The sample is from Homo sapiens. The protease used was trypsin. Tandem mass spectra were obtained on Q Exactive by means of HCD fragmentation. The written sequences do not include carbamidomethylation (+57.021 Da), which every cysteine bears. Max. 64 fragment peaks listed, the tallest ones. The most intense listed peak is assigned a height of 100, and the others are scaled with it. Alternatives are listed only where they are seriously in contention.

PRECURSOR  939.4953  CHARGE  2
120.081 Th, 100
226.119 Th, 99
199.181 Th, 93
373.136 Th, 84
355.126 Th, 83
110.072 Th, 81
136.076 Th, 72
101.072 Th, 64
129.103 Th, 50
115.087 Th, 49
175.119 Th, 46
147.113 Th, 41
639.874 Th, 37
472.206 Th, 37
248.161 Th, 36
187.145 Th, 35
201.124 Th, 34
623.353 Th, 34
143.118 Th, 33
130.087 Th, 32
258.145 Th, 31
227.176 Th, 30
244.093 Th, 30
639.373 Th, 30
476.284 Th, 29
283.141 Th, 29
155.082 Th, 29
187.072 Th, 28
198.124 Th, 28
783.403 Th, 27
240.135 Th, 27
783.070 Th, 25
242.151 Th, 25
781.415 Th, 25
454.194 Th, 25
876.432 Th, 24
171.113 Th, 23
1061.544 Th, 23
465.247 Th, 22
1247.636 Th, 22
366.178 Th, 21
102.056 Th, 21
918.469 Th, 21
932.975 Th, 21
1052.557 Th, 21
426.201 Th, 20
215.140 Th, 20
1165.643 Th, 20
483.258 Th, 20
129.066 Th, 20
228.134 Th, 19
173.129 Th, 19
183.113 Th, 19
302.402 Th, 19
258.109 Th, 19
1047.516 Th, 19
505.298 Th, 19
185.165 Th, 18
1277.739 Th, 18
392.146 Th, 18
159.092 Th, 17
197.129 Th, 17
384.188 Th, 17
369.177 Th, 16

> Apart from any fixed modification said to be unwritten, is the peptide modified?
Yes. Modification list: a diglycine remnant of ubiquitin on K14.

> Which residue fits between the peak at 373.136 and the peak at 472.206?
The residue matching the gap of 99.070 is valine (V), residue mass 99.068.

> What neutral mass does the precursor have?
Using (m/z − 1.00728) × 2, the mass is 1876.976 Da.

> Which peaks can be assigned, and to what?
101.07 [Imm-Q] | 102.06 [a1] | 120.08 [Imm-F] | 129.10 [y1-H2O] | 130.09 [y1-NH3] | 147.11 [y1] | 355.13 [b3-H2O] | 373.14 [b3] | 454.19 [b4-H2O] | 472.21 [b4] | 476.28 [y3] | 623.35 [y4] | 1052.56 [y8] | 1165.64 [y9]

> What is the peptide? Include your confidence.
EDQVIQLMNAIFSK(gg)K
Est. probability: 0.98

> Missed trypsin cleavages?
No, none.

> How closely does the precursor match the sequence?
The error is +2.3 ppm, given a calculated m/z of 939.4931.